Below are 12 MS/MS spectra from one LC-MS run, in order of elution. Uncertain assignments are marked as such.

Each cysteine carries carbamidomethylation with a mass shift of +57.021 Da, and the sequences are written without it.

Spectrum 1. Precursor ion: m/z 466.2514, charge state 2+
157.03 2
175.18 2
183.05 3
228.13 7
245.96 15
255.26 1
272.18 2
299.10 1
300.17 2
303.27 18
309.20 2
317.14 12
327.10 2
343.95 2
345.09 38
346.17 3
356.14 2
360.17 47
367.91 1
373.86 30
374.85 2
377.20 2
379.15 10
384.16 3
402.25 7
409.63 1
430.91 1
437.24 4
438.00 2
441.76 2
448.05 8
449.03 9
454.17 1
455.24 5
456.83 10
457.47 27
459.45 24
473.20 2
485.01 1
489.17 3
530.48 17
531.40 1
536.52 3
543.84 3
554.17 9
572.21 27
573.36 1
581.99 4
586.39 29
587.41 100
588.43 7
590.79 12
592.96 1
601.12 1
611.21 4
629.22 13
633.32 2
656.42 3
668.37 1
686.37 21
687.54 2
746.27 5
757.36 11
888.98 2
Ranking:
1. SSAVGAVGGAR (99%)
Assigned peaks:
245.96  b3 or y2
303.27  y3
317.14  a4
345.09  b4
360.17  y4
379.15  y9(2+)
384.16  b5-H2O
402.25  b5
455.24  b6-H2O
457.47  p-H2O(2+)
459.45  y5
473.20  b6
530.48  y6
531.40  y6 isotope
554.17  b7-H2O
572.21  b7
573.36  b7 isotope
587.41  y7
588.43  y7 isotope
611.21  b8-H2O
629.22  b8
686.37  y8 or b9
757.36  y9 or b10

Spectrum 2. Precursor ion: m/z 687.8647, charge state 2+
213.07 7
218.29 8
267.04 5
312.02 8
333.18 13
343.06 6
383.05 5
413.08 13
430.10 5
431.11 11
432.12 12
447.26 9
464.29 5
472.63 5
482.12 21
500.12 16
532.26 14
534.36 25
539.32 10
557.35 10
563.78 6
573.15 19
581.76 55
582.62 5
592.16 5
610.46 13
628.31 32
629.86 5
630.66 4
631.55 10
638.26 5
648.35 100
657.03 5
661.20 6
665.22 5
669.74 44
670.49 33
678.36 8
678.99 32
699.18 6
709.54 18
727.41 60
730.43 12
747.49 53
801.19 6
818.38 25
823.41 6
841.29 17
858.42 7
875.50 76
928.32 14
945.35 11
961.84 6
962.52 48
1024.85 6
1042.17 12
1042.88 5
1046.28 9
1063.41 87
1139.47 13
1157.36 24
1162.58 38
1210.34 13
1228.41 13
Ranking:
1. VLVTSGAVNSNN[Deamidated]AK (95%)
Assigned peaks:
213.07  b2
218.29  y2
312.02  b3
333.18  y3
413.08  b4
430.10  y4-NH3
447.26  y4
482.12  b5-H2O or y10(2+)
500.12  b5
532.26  y11(2+)
534.36  y5
539.32  b6-H2O
557.35  b6
581.76  y12(2+)
610.46  b7-H2O
628.31  b7
638.26  y13(2+)
648.35  y6
678.99  p-H2O(2+)
727.41  b8
747.49  y7
801.19  y8-NH3
818.38  y8
823.41  b9-H2O
841.29  b9
858.42  y9-NH3
875.50  y9
928.32  b10
945.35  y10-NH3
962.52  y10
1063.41  y11
1139.47  b12-H2O
1157.36  b12
1162.58  y12
1228.41  b13

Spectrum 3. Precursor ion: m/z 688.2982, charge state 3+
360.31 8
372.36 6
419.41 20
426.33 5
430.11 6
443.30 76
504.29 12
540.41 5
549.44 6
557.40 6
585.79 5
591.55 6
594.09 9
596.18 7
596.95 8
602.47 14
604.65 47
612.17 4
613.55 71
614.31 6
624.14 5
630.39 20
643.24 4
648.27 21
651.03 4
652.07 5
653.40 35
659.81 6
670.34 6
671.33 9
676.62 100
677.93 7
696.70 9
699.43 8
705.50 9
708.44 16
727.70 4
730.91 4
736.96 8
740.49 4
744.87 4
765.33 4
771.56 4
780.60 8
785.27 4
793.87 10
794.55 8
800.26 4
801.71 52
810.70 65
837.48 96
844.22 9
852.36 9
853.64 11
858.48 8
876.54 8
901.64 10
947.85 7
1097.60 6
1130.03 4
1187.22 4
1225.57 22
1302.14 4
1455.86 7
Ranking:
1. GWNTGNN[Deamidated]GGGN[Deamidated]GVDLGSGSGGAR (70%)
2. GWNTGN[Deamidated]NGGGN[Deamidated]GVDLGSGSGGAR (10%)
3. GWN[Deamidated]TGNNGGGN[Deamidated]GVDLGSGSGGAR (5%)
Assigned peaks (best match):
360.31  y4
504.29  y6
591.55  y7
594.09  y14-H2O(2+) or b13(2+)
602.47  a6 or y14(2+)
630.39  b6 or y8-H2O
648.27  y8
659.81  y16(2+)
699.43  b15-H2O(2+)
708.44  b15(2+) or y17-H2O(2+)
736.96  b16(2+)
771.56  b17-H2O(2+)
780.60  b17(2+)
785.27  b8-NH3
793.87  y19-H2O(2+)
852.36  b19(2+)
853.64  y20(2+)
858.48  y10-H2O
876.54  y10
901.64  y21-H2O(2+)

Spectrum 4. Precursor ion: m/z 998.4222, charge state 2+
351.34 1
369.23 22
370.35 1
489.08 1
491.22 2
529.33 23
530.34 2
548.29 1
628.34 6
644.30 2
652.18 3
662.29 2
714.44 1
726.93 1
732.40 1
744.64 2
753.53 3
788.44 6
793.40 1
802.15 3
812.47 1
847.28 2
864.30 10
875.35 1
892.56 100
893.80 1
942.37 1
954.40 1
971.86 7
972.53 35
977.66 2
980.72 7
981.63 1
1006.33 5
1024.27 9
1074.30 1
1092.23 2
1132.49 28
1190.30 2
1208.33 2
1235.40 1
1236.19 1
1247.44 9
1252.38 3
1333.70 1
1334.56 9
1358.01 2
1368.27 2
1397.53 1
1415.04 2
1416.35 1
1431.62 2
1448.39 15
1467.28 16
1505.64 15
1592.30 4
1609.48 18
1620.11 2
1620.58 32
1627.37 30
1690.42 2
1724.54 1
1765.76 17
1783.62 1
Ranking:
1. LVYN[Deamidated]GNSDCPSCVCPPR (98%)
Assigned peaks:
369.23  y3
370.35  y3 isotope
529.33  y4
628.34  y5
644.30  b6-H2O
753.53  y13(2+)
788.44  y6
864.30  b8
892.56  y15(2+)
972.53  y8
1006.33  b9-H2O
1024.27  b9
1132.49  y9
1247.44  y10
1334.56  y11
1431.62  y12-NH3
1448.39  y12
1505.64  y13
1609.48  b14-H2O
1620.58  y14
1627.37  b14
1765.76  y15-H2O

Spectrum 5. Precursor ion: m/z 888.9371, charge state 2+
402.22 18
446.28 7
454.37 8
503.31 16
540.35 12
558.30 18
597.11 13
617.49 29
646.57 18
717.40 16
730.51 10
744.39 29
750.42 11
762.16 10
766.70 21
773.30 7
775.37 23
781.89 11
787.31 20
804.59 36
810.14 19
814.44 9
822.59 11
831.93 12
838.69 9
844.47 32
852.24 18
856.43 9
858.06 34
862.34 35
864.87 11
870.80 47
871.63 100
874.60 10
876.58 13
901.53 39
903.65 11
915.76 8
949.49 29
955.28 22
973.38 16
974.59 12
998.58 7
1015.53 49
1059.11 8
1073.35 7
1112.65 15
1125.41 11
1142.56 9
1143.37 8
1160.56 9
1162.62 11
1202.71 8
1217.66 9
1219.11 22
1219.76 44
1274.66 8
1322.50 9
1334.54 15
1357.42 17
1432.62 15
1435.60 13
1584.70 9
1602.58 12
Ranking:
1. GGLNTDGFNGGGLNTGGLR (99%)
Assigned peaks:
402.22  y4
503.31  y5
540.35  b6-H2O
558.30  b6
617.49  y6
730.51  y7
744.39  b8-H2O
775.37  y16(2+)
787.31  y8
831.93  y17(2+)
844.47  y9
901.53  y10
973.38  b11-NH3
998.58  y11-NH3
1015.53  y11
1142.56  b13-H2O
1143.37  b13-H2O isotope
1160.56  b13
1162.62  y12
1219.76  y13
1274.66  b14
1334.54  y14
1432.62  b16
1435.60  y15
1584.70  b18-H2O

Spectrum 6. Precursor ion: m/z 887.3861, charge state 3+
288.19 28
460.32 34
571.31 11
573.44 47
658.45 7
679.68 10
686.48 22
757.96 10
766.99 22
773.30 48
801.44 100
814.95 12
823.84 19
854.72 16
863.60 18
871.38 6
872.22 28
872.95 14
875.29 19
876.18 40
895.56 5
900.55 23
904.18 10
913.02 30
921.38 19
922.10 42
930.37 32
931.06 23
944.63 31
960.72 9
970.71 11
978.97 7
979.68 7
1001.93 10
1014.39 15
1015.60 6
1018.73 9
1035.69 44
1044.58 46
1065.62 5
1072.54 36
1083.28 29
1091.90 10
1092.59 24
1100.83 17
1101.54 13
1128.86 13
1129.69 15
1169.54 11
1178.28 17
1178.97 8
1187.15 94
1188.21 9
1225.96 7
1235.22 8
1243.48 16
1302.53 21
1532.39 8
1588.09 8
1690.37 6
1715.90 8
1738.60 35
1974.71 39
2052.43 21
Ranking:
1. GRDNQSDN[Deamidated]GQDDNDNNVDILGDLR (80%)
2. GRDNQSDNGQDDN[Deamidated]DNNVDILGDLR (10%)
3. GRDNQSDNGQDDNDN[Deamidated]NVDILGDLR (5%)
Assigned peaks (best match):
288.19  y2
460.32  y4
571.31  b5
573.44  y5
658.45  b6
679.68  y12(2+)
686.48  y6
757.96  b14-H2O(2+)
766.99  b14(2+)
773.30  b7
801.44  y7
814.95  b15-H2O(2+)
823.84  b15(2+)
871.38  b8-NH3
872.22  b16-H2O(2+) or b16-NH3(2+)
900.55  y8
921.38  b17-H2O(2+)
930.37  b17(2+)
944.63  y17(2+)
978.97  b18-H2O(2+)
1001.93  y18(2+)
1035.69  b19-H2O(2+)
1044.58  b19(2+)
1091.90  b20-H2O(2+)
1129.69  b21(2+)
1187.15  b22(2+)
1243.48  b23(2+)
1302.53  y23(2+)
1532.39  b14
1715.90  y15
1974.71  b18

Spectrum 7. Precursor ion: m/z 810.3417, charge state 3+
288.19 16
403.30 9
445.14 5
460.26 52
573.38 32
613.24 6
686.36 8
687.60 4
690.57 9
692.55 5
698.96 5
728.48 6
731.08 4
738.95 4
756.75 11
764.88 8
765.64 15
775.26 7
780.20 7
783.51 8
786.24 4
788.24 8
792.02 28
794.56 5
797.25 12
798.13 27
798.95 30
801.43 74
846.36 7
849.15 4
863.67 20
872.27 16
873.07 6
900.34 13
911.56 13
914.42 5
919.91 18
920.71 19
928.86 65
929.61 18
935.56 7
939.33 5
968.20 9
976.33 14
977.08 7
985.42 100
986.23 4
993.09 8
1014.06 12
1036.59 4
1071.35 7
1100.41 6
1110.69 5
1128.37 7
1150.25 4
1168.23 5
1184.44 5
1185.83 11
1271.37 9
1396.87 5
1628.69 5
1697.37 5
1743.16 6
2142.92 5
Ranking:
1. DNQSDNGQ[Ammonia-loss]DDNDNNVDILGDLR (20%)
2. DNQSDNGQDDN[Ammonia-loss]DNNVDILGDLR (20%)
3. DNQSDN[Ammonia-loss]GQDDNDNNVDILGDLR (15%)
4. DNQSDNGQDDNDNN[Ammonia-loss]VDILGDLR (10%)
Assigned peaks (best match):
288.19  y2
403.30  y3
445.14  b4
460.26  y4
573.38  y5
686.36  y6
756.75  b14-H2O(2+) or b14-NH3(2+)
765.64  b14(2+)
783.51  y7-H2O
794.56  y14(2+)
801.43  y7
863.67  b16-H2O(2+) or b16-NH3(2+)
872.27  b16(2+)
900.34  y8
919.91  b17-H2O(2+)
928.86  b17(2+)
935.56  y17(2+)
939.33  b9-H2O
976.33  b18-H2O(2+)
985.42  b18(2+)
993.09  y18(2+)
1014.06  b19(2+)
1036.59  y19(2+)
1071.35  b20(2+)
1100.41  y20(2+)
1110.69  y10-H2O
1628.69  b15

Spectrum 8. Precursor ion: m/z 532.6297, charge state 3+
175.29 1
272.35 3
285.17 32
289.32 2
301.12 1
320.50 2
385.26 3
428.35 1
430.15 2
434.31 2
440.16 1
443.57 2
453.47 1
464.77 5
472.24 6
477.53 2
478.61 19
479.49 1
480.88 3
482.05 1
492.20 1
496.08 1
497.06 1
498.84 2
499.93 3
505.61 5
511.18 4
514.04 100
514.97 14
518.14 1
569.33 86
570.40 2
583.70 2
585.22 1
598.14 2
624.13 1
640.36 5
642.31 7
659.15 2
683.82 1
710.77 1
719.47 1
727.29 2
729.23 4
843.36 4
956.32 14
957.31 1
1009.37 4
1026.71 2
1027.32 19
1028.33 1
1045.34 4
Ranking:
1. ASAAEVISNLAPSIPR (99%)
Assigned peaks:
285.17  y5(2+)
385.26  y3
434.31  y8(2+)
472.24  y4
478.61  b10(2+)
511.18  b6-H2O
514.04  b11(2+)
569.33  y5
570.40  y5 isotope
583.70  y11(2+)
640.36  y6
642.31  b7
729.23  b8
843.36  b9
956.32  b10
957.31  b10 isotope
1027.32  b11
1028.33  b11 isotope

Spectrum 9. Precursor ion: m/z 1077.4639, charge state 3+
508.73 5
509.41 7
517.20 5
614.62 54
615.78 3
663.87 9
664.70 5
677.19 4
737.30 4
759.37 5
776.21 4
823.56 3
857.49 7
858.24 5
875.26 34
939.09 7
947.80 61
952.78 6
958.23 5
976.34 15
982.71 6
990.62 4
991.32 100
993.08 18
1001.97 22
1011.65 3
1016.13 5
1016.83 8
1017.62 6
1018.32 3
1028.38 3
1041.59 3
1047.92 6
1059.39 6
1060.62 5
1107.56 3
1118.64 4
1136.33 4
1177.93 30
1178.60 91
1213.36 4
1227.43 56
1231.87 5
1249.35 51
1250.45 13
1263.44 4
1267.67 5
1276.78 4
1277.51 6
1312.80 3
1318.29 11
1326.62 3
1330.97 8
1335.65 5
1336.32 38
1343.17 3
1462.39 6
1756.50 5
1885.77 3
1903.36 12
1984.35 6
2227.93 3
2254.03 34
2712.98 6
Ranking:
1. NVDDTCAVTCLSPCYFVPNPNGACPICK selected as M+1 (60%)
2. NVDDTCAVTCLSPCYFVPNPN[Deamidated]GACPICK (35%)
Assigned peaks (best match):
508.73  y9(2+)
517.20  y4
614.62  y11(2+)
663.87  y12(2+)
677.19  y5
737.30  y13(2+)
776.21  b7
858.24  b8-NH3
875.26  b8
947.80  y16(2+)
958.23  b9-H2O
976.34  b9
991.32  y17(2+)
993.08  b17-H2O(2+)
1001.97  b17(2+)
1107.56  b19(2+)
1136.33  b10
1177.93  y20(2+)
1227.43  y11
1249.35  b11
1250.45  b11 isotope
1263.44  y22(2+)
1276.78  b23(2+)
1318.29  b12-H2O
1326.62  y12
1336.32  b12
1343.17  y23(2+)
1756.50  b15
1885.77  b16-H2O
1903.36  b16
2254.03  y19
2712.98  b24

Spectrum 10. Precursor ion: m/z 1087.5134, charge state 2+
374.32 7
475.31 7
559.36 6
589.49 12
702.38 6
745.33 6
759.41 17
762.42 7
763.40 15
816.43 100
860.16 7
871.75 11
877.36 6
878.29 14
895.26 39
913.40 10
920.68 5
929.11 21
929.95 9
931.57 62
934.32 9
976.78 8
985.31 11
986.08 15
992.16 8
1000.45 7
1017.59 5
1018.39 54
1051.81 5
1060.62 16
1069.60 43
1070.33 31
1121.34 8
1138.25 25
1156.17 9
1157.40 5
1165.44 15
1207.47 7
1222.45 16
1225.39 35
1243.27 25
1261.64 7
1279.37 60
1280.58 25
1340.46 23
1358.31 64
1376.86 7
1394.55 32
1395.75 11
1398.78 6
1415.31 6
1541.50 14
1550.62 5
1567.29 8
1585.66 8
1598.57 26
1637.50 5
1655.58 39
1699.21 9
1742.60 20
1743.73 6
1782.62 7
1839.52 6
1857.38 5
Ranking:
1. GFLNSGGFDGGFSN[Deamidated]GGLNTGGLK (99%)
Assigned peaks:
475.31  y5
702.38  y7
759.41  y8
816.43  y9
871.75  y19(2+)
877.36  b9-H2O
878.29  b9-NH3
895.26  b9
913.40  y10-H2O
929.11  y20(2+)
934.32  b10-H2O
985.31  y21(2+)
1000.45  y11-H2O
1018.39  y11
1165.44  y12
1222.45  y13
1225.39  b13-H2O
1243.27  b13
1279.37  y14
1340.46  b14-H2O
1358.31  b14
1394.55  y15
1415.31  b15
1541.50  y16
1585.66  b17
1598.57  y17
1637.50  y18-H2O
1655.58  y18
1742.60  y19
1743.73  y19 isotope
1782.62  b19-H2O

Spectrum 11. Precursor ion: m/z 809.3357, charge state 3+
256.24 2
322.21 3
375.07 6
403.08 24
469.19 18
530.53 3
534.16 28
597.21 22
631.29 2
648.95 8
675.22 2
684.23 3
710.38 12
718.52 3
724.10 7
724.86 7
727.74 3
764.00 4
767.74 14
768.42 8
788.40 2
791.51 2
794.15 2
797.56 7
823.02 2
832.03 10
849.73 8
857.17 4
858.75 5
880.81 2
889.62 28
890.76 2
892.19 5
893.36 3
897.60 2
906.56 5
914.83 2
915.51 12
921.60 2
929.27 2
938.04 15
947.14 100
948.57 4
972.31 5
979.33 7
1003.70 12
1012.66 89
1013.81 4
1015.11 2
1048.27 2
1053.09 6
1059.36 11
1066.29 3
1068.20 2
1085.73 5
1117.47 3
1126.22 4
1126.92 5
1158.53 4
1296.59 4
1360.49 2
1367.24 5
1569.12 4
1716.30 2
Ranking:
1. TN[Ammonia-loss]GFMDDQSSSDVSDFLQFM[Oxidation]R (70%)
Assigned peaks:
322.21  y2
375.07  a4
403.08  b4
469.19  y3
534.16  b5
597.21  y4
675.22  b13-H2O(2+)
684.23  b13(2+)
710.38  y5
727.74  b14(2+)
767.74  y13(2+)
832.03  y14(2+)
849.73  b16-H2O(2+)
858.75  b16(2+)
889.62  y15(2+)
892.19  b8
893.36  b8 isotope
915.51  b17(2+)
938.04  y16-H2O(2+)
947.14  y16(2+)
972.31  y7
979.33  b9
1003.70  y17-H2O(2+) or y17-NH3(2+)
1012.66  y17(2+)
1048.27  b10-H2O
1053.09  b19(2+)
1059.36  y8
1066.29  b10
1117.47  b20-H2O(2+)
1158.53  y9
1360.49  y11

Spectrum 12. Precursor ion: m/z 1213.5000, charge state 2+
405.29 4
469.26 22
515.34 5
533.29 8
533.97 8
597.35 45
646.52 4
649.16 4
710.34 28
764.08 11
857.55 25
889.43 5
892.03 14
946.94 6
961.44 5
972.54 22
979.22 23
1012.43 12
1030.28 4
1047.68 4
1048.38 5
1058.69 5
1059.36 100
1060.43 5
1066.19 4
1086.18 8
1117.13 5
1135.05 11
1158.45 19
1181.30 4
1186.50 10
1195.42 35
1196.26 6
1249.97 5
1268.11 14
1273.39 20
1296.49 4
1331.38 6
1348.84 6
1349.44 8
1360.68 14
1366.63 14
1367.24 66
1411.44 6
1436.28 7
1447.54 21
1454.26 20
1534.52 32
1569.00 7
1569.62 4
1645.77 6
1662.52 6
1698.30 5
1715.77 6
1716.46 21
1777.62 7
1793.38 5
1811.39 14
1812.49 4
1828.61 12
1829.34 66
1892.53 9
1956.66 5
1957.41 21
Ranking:
1. TN[Ammonia-loss]GFMDDQSSSDVSDFLQFM[Oxidation]R (70%)
Assigned peaks:
469.26  y3
533.97  b5
597.35  y4
649.16  b6
710.34  y5
764.08  b7
857.55  y6
889.43  y15(2+)
892.03  b8
946.94  y16(2+)
972.54  y7
979.22  b9
1012.43  y17(2+)
1048.38  b10-H2O
1059.36  y8
1060.43  y8 isotope
1066.19  b10
1086.18  y18(2+)
1158.45  y9
1268.11  b12
1273.39  y10
1349.44  b13-H2O
1360.68  y11
1367.24  b13
1436.28  b14-H2O
1447.54  y12
1454.26  b14
1534.52  y13
1569.62  b15
1645.77  y14-NH3
1662.52  y14
1698.30  b16-H2O
1716.46  b16
1777.62  y15
1811.39  b17-H2O
1829.34  b17
1892.53  y16
1957.41  b18

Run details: Derived from Nephila pilipes. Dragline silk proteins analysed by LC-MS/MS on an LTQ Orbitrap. Sample conditions: material: dragline silk. The peptides result from digestion with trypsin. The instrument was LTQ Orbitrap. MS2 resolution: low (0.5 m/z tolerance).